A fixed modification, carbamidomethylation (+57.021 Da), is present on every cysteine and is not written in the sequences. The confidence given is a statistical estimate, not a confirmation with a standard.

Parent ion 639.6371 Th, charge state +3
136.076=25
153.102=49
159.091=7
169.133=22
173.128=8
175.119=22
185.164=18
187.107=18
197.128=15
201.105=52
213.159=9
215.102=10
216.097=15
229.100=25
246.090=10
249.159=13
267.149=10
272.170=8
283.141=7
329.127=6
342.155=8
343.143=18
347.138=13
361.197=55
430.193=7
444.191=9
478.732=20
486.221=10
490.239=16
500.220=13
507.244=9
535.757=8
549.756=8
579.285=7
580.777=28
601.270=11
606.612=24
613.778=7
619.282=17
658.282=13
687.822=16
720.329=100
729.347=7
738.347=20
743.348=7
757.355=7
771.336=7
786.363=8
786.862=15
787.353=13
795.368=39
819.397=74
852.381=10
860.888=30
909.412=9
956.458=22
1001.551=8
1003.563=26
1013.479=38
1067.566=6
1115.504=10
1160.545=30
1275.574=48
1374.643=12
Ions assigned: {"159.091": "W immonium", "169.133": "a2", "175.119": "y1", "187.107": "internal-VD-CO", "197.128": "b2", "201.105": "internal-PM-CO", "215.102": "internal-VD", "216.097": "internal-NT", "229.100": "internal-PM", "246.090": "internal-MN", "329.127": "internal-MNT-H2O", "342.155": "internal-FGH", "343.143": "internal-PMN", "347.138": "internal-MNT", "361.197": "y2", "430.193": "internal-NTVD", "444.191": "internal-PMNT", "478.732": "y7^2", "490.239": "y3", "507.244": "y8^2", "549.756": "b10^2", "580.777": "y9^2", "601.270": "y4-H2O", "606.612": "y15^3", "619.282": "y4", "658.282": "internal-PMNTVD", "687.822": "y11^2", "720.329": "y5", "729.347": "y12-H2O^2", "738.347": "y12^2", "757.355": "b7", "786.363": "y13-H2O^2", "786.862": "y13-NH3^2", "795.368": "y13^2", "819.397": "y6", "852.381": "y14-NH3^2", "860.888": "y14^2", "909.412": "y15^2", "956.458": "y7", "1013.479": "y8", "1160.545": "y9", "1275.574": "y10", "1374.643": "y11"}
Proposed sequence: VPMNTVDFGHVTEEWR
P(correct): 99%
PTMs: none
Molecular formula: C85H125N23O26S
Precursor mass error: +0.4 ppm
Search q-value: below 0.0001
Protein: Synaptotagmin-1 (Syt1, P46096)
Position in protein: 245-260
Residues the ladder does not order: none

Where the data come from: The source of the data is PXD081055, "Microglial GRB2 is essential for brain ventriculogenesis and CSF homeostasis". The biological material was derived from Mus musculus. The digesting enzyme was trypsin. Fragment spectra were generated by HCD and measured on Q Exactive Plus.